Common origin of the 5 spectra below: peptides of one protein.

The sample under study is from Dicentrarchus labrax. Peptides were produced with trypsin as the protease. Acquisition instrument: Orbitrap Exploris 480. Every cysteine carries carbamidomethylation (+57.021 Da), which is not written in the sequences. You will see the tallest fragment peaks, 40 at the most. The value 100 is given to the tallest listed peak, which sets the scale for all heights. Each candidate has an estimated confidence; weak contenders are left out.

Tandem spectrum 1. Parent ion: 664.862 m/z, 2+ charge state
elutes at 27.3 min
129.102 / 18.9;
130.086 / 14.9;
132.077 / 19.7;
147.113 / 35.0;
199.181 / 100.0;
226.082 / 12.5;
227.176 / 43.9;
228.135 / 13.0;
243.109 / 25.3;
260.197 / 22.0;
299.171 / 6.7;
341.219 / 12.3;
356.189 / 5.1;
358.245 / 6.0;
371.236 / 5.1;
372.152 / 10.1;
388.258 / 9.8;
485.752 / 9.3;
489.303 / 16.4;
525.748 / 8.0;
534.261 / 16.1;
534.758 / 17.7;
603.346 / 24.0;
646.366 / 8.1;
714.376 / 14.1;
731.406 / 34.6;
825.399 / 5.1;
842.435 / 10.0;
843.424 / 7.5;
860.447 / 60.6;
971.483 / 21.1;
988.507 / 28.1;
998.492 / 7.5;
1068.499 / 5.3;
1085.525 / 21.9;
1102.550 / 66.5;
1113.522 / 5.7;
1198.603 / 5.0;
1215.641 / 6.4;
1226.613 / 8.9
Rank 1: LLNQEQNTQIK - firm
Explained peaks: 147.113 is y1 +K | 260.197 is y2 +I | 388.258 is y3 +Q | 489.303 is y4 +T | 603.346 is y5 +N | 731.406 is y6 +Q | 860.447 is y7 +E | 988.507 is y8 +Q | 1102.550 is y9 +N | 1215.641 is y10 +L | 227.176 is b2 +LL | 341.219 is b3 +N | 129.102 is y1-H2O | 130.086 is y1-NH3 | 714.376 is y6-NH3 | 842.435 is y7-H2O | 843.424 is y7-NH3 | 971.483 is y8-NH3 | 485.752 is y8-H2O++ | 1085.525 is y9-NH3 | 1198.603 is y10-NH3 | 199.181 is a2 | 228.135 is int LN | 243.109 is int NQ | 372.152 is int NQE

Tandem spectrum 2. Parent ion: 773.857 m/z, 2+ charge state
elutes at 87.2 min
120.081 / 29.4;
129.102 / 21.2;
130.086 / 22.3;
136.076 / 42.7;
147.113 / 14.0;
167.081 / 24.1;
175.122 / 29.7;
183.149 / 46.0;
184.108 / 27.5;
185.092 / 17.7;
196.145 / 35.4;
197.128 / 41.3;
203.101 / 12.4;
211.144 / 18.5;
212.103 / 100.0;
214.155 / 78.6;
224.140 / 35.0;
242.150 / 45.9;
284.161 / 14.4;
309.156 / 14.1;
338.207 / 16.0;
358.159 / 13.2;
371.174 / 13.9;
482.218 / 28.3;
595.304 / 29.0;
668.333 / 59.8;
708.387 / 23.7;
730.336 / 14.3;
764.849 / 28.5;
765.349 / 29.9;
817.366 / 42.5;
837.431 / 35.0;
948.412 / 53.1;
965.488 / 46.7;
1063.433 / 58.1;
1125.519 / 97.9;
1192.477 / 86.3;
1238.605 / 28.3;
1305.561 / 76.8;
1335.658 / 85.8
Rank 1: QLIEDMSNYFMR - firm
Explained peaks: 175.122 is y1 +R | 948.412 is y7 | 1063.433 is y8 +D | 1192.477 is y9 +E | 1305.561 is y10 +I | 242.150 is b2 +QL | 730.336 is b6 | 817.366 is b7 +S | 224.140 is b2-H2O | 338.207 is b3-NH3 | 214.155 is a2 | 764.849 is precursor-H2O++ | 765.349 is precursor-NH3++ | 358.159 is int IED | 120.081 is imm F | 136.076 is imm Y

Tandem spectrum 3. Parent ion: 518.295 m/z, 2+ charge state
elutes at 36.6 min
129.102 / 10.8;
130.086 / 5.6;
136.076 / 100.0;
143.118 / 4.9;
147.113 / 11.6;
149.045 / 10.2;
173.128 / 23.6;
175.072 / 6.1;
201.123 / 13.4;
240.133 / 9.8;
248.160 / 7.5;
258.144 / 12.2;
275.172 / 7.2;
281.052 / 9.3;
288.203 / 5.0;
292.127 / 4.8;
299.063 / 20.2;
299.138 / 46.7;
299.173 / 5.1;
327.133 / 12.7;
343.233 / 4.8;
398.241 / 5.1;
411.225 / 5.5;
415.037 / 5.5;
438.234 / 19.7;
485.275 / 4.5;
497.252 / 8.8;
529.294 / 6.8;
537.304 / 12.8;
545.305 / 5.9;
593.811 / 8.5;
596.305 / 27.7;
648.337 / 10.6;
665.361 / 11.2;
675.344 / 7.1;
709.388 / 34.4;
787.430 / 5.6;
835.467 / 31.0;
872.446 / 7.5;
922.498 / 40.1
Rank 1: LSGLQVYQK - firm
Explained peaks: 147.113 is y1 +K | 275.172 is y2 +Q | 438.234 is y3 +Y | 537.304 is y4 +V | 665.361 is y5 +Q | 835.467 is y7 +GL | 922.498 is y8 +S | 201.123 is b2 +LS | 258.144 is b3 +G | 129.102 is y1-H2O | 130.086 is y1-NH3 | 648.337 is y5-NH3 | 240.133 is b3-H2O | 872.446 is b8-NH3 | 173.128 is a2 | 292.127 is int YQ | 299.173 is int GLQ | 398.241 is int GLQV | 136.076 is imm Y

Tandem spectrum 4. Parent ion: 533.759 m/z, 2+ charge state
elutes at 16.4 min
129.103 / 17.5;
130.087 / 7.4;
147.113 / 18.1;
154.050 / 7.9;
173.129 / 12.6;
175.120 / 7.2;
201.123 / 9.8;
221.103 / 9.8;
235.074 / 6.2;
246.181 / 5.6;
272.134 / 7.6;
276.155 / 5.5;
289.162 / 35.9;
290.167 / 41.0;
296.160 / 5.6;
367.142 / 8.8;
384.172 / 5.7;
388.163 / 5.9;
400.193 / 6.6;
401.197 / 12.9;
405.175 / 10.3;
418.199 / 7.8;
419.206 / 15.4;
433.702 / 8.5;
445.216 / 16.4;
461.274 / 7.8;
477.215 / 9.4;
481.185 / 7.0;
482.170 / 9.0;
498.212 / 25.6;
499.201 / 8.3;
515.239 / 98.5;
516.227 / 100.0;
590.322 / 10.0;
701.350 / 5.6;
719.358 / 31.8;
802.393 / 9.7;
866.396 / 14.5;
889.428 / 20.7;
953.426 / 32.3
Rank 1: ISM(+15.99)EESQVK - firm
Explained peaks: 147.113 is y1 +K | 246.181 is y2 +V | 461.274 is y4 +SQ | 590.322 is y5 +E | 719.358 is y6 +E | 866.396 is y7 +M(+15.99) | 433.702 is y7++ | 953.426 is y8 +S | 477.215 is y8++ | 201.123 is b2 +IS | 129.103 is y1-H2O | 130.087 is y1-NH3 | 701.350 is y6-H2O | 802.393 is y7-CH4SO | 889.428 is y8-CH4SO | 445.216 is y8-CH4SO++ | 173.129 is a2

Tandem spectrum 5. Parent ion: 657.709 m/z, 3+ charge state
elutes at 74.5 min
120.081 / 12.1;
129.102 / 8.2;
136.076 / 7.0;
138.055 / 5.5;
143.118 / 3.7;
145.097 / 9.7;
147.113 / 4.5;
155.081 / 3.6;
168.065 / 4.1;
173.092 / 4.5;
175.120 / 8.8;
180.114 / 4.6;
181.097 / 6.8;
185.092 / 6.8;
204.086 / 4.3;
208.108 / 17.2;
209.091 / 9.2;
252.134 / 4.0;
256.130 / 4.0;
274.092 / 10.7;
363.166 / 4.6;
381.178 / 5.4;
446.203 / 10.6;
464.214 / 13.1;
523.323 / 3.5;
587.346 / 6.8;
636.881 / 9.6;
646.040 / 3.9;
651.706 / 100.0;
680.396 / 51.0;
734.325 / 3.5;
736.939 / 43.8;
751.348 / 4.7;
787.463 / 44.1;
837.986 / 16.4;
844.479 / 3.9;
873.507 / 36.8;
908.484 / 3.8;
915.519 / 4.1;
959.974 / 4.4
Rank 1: QPATTLSVQLAAIQAFRR - firm
Explained peaks: 175.120 is y1 +R | 587.346 is y10++ | 636.881 is y11++ +V | 680.396 is y12++ +S | 736.939 is y13++ +L | 787.463 is y14++ +T | 837.986 is y15++ +T | 873.507 is y16++ +A | 844.479 is y7-NH3 | 915.519 is y8-NH3 | 208.108 is b2-H2O | 209.091 is b2-NH3 | 381.178 is b4-NH3 | 908.484 is b9-H2O | 651.706 is precursor-H2O+++ | 145.097 is int AT-CO | 155.081 is int AT-H2O | 173.092 is int AT | 120.081 is imm F

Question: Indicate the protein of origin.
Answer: Vitellogenin domain-containing protein (pum2, A0A8C4GTF6).